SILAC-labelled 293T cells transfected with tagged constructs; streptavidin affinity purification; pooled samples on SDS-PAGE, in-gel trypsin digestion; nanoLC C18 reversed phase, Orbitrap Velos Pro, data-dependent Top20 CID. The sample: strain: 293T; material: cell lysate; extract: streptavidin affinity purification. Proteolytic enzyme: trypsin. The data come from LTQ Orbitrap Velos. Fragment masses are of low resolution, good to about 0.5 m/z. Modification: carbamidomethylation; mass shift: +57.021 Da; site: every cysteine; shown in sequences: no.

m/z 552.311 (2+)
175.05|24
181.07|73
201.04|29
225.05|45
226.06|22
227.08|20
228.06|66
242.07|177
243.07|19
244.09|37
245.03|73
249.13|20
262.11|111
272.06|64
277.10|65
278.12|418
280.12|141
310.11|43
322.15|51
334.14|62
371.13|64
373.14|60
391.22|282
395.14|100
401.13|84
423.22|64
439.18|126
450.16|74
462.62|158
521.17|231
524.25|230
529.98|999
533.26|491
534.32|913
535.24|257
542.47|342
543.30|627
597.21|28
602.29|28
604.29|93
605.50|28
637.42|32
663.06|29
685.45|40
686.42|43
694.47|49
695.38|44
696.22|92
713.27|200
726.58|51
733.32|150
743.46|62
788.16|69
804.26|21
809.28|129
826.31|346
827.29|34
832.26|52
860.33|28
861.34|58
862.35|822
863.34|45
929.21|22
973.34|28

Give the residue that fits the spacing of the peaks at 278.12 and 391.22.
Gap of 113.10 observed, consistent with residue mass 113.08 for leucine or isoleucine (L/I).

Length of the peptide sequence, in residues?
9 residues long.

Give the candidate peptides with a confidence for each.
IQEENVIPR[+6.0201] [near certain, 99%]

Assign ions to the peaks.
y1 +R[+6.0201] 181.07
y2 +P 278.12
y3 +I 391.22
y5 +NV 604.29
y6 +E 733.32
y7 +E 862.35
b2 +IQ 242.07
b3 +E 371.13
b6 +ENV 713.27
b7 +I 826.31
y3-H2O 373.14
y8-NH3 973.34
b2-NH3 225.05
b5-NH3 597.21
b6-NH3 696.22
b7-NH3 809.28
p-H2O^2 543.30
b7 M+1 827.29
y7 M+1 863.34